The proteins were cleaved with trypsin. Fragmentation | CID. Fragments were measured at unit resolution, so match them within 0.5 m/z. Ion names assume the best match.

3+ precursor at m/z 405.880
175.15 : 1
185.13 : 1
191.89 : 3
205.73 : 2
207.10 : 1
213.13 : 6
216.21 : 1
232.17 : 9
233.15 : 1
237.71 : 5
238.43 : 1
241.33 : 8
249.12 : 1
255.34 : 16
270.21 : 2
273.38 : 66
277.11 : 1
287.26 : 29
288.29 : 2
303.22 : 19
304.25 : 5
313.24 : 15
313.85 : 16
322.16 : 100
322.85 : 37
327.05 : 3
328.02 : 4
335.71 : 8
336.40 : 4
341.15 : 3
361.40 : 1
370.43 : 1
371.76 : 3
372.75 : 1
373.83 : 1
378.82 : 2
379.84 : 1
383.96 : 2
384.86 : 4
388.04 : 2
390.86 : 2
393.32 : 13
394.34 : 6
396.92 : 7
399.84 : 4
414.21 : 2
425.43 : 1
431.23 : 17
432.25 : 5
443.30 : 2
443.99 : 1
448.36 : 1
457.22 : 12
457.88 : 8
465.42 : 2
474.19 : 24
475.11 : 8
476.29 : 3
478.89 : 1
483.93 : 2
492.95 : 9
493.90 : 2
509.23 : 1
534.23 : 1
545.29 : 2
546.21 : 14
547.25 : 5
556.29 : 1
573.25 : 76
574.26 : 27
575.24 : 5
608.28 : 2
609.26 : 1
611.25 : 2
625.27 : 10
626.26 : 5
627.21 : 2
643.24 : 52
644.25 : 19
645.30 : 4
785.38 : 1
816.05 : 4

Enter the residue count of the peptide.
11 residues.

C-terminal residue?
Arginine (R).

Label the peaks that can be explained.
322.16 = y6++, 573.25 = b5, 273.38 = y5++, 643.24 = y6, 287.26 = b5++, 574.26 = b5 isotope, 474.19 = b4, 644.25 = y6 isotope, 303.22 = y3, 431.23 = y4, 313.24 = y6-H2O++, 546.21 = y5, 393.32 = b7++, 457.22 = b8++ or b4-NH3, 625.27 = y6-H2O, 232.17 = y2, 492.95 = b9++, 475.11 = b4 isotope, 335.71 = b6++, 547.25 = y5 isotope, 237.71 = b4++, 432.25 = y4 isotope, 371.76 = y7++

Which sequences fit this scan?
IRGM[+15.9949]VPDQAGR [0.99]

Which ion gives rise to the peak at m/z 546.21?
m/z 546.21 represents y5, namely the last 5 residues (DQAGR), charge 1+.

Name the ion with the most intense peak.
The ion at m/z 322.16 is y6++, corresponding to the last 6 residues (PDQAGR), charge 2+.

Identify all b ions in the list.
b4, b5, b6, b7 and b9.